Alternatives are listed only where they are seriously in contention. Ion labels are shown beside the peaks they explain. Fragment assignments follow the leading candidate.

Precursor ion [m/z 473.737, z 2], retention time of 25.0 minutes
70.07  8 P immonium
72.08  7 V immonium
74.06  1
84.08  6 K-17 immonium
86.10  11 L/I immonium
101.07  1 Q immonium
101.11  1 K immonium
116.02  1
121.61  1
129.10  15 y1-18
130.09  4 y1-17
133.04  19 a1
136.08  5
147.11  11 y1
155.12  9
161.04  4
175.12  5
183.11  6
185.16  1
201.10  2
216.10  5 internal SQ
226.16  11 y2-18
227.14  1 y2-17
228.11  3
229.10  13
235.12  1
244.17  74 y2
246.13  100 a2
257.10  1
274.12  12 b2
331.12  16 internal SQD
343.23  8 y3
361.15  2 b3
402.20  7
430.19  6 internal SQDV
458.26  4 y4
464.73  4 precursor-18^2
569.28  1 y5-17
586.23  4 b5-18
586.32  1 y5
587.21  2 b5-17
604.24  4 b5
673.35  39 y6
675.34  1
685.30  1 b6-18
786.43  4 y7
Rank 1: C(+57.02)LSQDVPK
Confidence in the match: almost certain
Competing matches: -
Modifications: carbamidomethylation on C1
Chemical formula: C39H67N11O14S
Matched intensity: 86%
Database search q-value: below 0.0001
Protein match: Mitochondrial-processing peptidase subunit beta (100115333, A0A7M6UG10)
Location: 132-139
Protein's organism: Nasonia vitripennis
Neutral mass: 945.459 Da
Order not fixed by the main ion series: none

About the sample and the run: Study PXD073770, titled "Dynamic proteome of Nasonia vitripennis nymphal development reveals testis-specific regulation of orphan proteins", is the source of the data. The sample was taken from Nasonia vitripennis. Peptides were generated by digestion with trypsin. The mass spectrometer used for acquisition was Q Exactive HF.